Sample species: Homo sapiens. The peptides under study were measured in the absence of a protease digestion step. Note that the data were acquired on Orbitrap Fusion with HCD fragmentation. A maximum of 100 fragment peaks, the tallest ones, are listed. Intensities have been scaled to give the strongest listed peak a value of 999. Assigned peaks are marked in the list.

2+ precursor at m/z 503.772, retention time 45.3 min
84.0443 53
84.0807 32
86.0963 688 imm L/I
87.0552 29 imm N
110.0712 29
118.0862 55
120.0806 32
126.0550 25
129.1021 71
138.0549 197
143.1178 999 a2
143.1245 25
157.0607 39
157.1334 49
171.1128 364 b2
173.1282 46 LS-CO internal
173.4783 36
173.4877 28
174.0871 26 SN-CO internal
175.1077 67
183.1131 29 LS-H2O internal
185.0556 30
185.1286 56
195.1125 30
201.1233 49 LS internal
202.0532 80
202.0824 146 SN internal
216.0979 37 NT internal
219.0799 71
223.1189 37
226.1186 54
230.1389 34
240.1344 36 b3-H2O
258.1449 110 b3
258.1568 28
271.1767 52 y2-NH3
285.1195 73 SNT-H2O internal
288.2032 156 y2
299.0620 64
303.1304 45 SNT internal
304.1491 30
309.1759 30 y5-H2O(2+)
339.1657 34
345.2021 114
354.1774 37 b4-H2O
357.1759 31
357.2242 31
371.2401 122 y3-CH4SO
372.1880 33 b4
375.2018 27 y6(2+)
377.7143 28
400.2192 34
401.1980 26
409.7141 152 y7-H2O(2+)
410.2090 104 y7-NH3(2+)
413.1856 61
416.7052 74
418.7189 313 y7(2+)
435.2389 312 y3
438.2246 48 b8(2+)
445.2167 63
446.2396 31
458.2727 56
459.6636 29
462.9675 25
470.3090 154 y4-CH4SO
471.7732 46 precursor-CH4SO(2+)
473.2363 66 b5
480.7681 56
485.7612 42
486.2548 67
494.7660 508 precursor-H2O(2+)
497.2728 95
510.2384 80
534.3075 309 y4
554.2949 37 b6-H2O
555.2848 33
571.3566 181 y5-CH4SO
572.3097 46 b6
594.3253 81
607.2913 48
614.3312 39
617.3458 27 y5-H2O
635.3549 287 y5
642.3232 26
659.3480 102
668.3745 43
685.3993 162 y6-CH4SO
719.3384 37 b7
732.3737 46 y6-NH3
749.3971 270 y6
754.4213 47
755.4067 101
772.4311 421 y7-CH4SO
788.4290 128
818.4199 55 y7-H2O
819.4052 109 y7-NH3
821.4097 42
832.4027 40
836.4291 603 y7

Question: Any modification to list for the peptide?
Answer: Yes, this peptide has oxidation on M7.

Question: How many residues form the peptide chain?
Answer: Peptide length = 9 residues.

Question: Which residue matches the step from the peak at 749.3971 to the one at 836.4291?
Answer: gap=87.0320; residue=serine (S); residue mass=87.0320

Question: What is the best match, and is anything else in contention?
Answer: GLSNTVM[+15.9949]RL
Conf.: secure, 99%
Close rivals: none
Probable co-eluting peptide: AM[+15.9949]PPPPPQGV (2+, m/z 503.76): 118.0862 = y1 | 175.1077 = y2 | 219.0799 = b2 | 400.2192 = y4 | 413.1856 = b4 | 497.2728 = y5 | 510.2384 = b5 | 594.3253 = y6 | 607.2913 = b6 | 788.4290 = y8 | 832.4027 = b8